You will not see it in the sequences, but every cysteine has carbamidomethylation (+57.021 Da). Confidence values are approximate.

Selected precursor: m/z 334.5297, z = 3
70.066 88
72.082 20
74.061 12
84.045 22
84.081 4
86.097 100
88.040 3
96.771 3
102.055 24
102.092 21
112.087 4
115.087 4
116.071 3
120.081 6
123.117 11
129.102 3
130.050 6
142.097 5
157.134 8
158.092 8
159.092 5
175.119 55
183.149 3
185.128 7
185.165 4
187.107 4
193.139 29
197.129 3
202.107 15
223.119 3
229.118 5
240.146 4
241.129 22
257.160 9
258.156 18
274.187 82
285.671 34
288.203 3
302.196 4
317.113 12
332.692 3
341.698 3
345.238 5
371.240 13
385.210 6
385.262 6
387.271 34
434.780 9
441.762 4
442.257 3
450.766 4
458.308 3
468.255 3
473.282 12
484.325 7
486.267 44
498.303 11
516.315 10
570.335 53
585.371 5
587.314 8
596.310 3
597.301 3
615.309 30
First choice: TRDLEVLR (confidence 98%)
Mods: none; Formula: C42H76N14O14; Mass error: +0.7 ppm; Share of listed intensity explained: 47%; Bonds covered: 6 of 7; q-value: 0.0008; Measured neutral mass: 1000.567 Da; Residues whose order the peaks leave open: D3-L4
Assigned peaks: 72.082 (imm(V)); 74.061 (a1); 84.045 (imm(E-H2O)); 86.097 (imm(L/I)); 88.040 (imm(D)); 102.055 (imm(E)); 112.087 (imm(R-NH3)); 158.092 (y1-NH3); 175.119 (y1); 229.118 (internal DL); 240.146 (b2-H2O); 241.129 (b2-NH3); 258.156 (b2); 288.203 (y2); 387.271 (y3); 441.762 (y7-H2O(2+)); 442.257 (y7-NH3(2+)); 450.766 (y7(2+)); 468.255 (b4-H2O); 486.267 (b4); 498.303 (y4-H2O); 516.315 (y4); 587.314 (a5); 597.301 (b5-H2O); 615.309 (b5)

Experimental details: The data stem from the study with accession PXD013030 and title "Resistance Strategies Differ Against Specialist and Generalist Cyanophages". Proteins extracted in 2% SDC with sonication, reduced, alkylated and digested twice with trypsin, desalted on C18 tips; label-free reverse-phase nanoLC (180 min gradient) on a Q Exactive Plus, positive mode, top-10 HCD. Sample conditions: organism: Synechococcus; treatment: cyanophage infection. The protease used was trypsin. Fragmentation was carried out by HCD.